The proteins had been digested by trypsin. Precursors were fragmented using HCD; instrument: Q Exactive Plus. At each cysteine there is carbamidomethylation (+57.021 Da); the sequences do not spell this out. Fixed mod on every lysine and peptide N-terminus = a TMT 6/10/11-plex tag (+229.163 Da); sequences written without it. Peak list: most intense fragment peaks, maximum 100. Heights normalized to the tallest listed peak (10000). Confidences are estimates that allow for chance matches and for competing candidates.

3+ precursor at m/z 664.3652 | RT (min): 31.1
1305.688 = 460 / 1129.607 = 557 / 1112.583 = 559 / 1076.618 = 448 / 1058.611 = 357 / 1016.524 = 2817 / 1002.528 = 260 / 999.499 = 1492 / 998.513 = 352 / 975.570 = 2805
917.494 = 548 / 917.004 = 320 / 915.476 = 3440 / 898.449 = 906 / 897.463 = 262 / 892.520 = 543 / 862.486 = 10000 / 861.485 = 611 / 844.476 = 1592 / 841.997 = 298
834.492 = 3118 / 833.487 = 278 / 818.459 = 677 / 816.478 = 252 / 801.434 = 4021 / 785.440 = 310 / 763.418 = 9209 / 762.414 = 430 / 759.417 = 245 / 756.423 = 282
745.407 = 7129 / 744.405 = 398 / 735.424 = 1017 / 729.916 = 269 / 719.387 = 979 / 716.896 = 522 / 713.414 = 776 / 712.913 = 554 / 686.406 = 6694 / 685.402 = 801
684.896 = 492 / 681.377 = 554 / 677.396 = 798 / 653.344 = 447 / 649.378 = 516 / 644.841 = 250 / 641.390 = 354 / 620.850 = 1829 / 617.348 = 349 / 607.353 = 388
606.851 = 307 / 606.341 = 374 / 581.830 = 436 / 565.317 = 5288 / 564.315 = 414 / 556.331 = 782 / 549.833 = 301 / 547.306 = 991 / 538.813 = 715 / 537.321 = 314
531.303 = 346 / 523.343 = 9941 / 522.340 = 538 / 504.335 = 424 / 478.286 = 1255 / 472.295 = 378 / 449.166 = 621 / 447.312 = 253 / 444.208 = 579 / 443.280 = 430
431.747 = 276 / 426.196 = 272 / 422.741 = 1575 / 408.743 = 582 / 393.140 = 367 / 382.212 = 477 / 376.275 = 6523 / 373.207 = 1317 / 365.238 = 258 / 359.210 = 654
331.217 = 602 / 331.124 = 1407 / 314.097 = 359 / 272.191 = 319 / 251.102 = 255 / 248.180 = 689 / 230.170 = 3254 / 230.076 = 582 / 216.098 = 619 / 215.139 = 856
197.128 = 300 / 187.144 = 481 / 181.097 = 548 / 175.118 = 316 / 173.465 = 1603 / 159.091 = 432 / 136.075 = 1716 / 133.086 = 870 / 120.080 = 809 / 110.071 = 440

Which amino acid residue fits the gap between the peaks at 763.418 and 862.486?
A gap of 99.068 fits valine (V), residue mass 99.068.

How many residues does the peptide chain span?
Peptide length = 13 residues.

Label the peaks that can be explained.
b6 (862.49); y2 (523.34); b5 (763.42); b5-H2O (745.41); y3 (686.41); y1 (376.28); b3 (565.32); y4 (801.43); y5 (915.48); cleaved tag (230.17); a6 (834.49); y6 (1016.52); b7 (975.57); immonium Y (136.08); b6-H2O (844.48); y6-NH3 (999.50); int(TND) (331.12); b2 (478.29); a5 (735.42); b3-H2O (547.31); y5-NH3 (898.45); int(LT) (215.14); immonium F (120.08); int(TN) (216.10); b1 (331.22); int(ND) (230.08); int(LTND) (444.21); y7-NH3 (1112.58); y7 (1129.61); int(LT-CO) (187.14); b10 (1305.69); b8 (1076.62); int(NDY) (393.14); b8-H2O (1058.61); y6-H2O (998.51); a3 (537.32); int(LT-H2O) (197.13); y5-H2O (897.46)

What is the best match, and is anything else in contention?
TFSPTVLTNDYFK
Confidence in the match: 0.99

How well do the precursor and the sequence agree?
The theoretical value, m/z 664.3679, yields a relative error of -4.0 ppm.

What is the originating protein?
Peroxidase (CTHT_0054130, G0SBM7, Chaetomium thermophilum), residues 256 to 268.

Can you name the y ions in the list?
y1, y2, y3, y4, y5, y6 and y7.